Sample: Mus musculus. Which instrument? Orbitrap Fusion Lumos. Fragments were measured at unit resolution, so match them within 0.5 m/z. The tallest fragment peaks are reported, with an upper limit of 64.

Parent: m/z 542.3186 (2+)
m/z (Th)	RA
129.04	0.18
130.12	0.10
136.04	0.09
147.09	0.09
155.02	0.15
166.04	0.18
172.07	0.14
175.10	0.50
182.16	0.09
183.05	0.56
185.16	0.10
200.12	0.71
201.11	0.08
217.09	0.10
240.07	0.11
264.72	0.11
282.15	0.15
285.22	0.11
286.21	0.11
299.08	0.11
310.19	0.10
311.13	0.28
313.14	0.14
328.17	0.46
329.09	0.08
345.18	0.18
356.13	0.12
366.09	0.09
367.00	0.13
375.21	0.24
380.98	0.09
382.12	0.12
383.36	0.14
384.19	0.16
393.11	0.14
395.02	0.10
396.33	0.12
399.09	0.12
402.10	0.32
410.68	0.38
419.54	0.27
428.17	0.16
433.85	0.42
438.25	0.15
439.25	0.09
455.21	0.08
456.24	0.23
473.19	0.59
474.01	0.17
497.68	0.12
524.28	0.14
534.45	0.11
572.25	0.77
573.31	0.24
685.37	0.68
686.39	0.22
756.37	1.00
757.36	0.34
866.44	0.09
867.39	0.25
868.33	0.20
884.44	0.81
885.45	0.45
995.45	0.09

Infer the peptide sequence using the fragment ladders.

The precursor at m/z 542.3186, charge 2+, has a neutral mass of 1082.623 Da.

We read the y series from the C-terminus, starting from water plus a proton (19.018):
y1 175.10: +156.08 = R
y 345.18: +170.08 = a gap (could be A + V, or G + L/I, in either order)
y 473.19: +128.01 = K/Q
y 572.25: +99.06 = V
y 685.37: +113.12 = L/I
y 756.37: +71.00 = A
y 884.44: +128.07 = K/Q
Remaining mass between the last y ion and MH+: 199.19 = a gap (could be A + K/Q, in either order)

b ladder as read from the N-terminus, with a proton (1.007) as the base:
b2 200.12: +199.11 = a gap (could be A + K/Q, in either order)
b3 328.17: +128.05 = K/Q
b4 399.09: +70.92 = A

Combined: [199.11](K/Q)ALV(K/Q)[170.08]R. These steps give only the mass of each gap. Leu and Ile weigh the same, so both are written L.

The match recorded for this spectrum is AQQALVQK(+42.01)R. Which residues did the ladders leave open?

199.11 = AQ (calculated 199.096)
170.08 = K(+42.01) (calculated 170.106)
Its calculated mass is 1082.620 Da, and the precursor gives 1082.623.

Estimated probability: 0.99
Fragment assignments: 172.07: a2, 175.10: y1, 183.05: b2-NH3, 200.12: b2, 311.13: b3-NH3, 328.17: b3, 345.18: y2, 382.12: b4-NH3, 399.09: b4, 455.21: y3-H2O or b8++, 456.24: y3-NH3, 473.19: y3, 474.01: y3 iso1, 572.25: y4, 573.31: y4 iso1, 685.37: y5, 686.39: y5 iso1, 756.37: y6, 757.36: y6 iso1, 884.44: y7, 885.45: y7 iso1